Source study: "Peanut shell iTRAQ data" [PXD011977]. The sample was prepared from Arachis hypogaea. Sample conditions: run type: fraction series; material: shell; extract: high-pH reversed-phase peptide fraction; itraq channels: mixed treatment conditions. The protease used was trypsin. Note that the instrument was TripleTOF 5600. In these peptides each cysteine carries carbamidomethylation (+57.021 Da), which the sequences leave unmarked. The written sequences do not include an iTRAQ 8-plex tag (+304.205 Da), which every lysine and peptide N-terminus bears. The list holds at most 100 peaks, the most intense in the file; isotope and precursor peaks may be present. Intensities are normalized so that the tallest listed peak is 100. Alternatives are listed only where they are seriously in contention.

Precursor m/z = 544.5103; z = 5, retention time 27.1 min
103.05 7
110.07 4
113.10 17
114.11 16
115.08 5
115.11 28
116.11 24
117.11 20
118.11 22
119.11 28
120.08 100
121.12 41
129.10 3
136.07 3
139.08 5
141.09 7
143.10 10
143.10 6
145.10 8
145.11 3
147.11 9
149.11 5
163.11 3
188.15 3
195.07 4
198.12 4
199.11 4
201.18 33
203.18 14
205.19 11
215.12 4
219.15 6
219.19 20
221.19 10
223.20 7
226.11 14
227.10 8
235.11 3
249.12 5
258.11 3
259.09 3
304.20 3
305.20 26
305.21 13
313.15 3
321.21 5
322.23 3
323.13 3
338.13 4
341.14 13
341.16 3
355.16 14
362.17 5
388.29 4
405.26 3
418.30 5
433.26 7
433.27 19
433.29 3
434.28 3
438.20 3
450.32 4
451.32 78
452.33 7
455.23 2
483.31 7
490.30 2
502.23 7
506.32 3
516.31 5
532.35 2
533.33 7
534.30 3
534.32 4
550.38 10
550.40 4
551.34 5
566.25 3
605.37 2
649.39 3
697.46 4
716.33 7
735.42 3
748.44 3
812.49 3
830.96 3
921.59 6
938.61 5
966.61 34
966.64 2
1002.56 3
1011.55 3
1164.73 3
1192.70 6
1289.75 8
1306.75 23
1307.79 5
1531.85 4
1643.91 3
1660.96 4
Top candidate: QTKPENPQEFVDFVK (99%)
Chemical formula: C103[13C]21H196N29[15N]3O35
Theoretical neutral mass: 2717.5156 Da
Bond coverage: 12 of 14
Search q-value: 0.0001
Protein's organism: Arachis hypogaea
Order not shown by the fragments: P7-Q8, F10-V11
Fragment ions:
y1 451.32
y2 550.38
y3 697.46
y4 812.49
b1 433.27
b2 534.32
b3 966.61
b4++ 532.35
b5 1192.70
b6 1306.75
b8 1531.85
b9++ 830.96
b12++ 1011.55
b2-H2O 516.31
b6-NH3 1289.75
b9-NH3 1643.91
b12-H2O++ 1002.56
a2 506.32
a3 938.61
int PEN-H2O 323.13
int PEN 341.14
int PQE 355.16
int FVD 362.17
int PQEFVD 716.33
intact tag 305.21
reporter 113.10
reporter 114.11
reporter 115.11
reporter 116.11
reporter 117.11
reporter 118.11
reporter 119.11
reporter 121.12
b1 isotope 434.28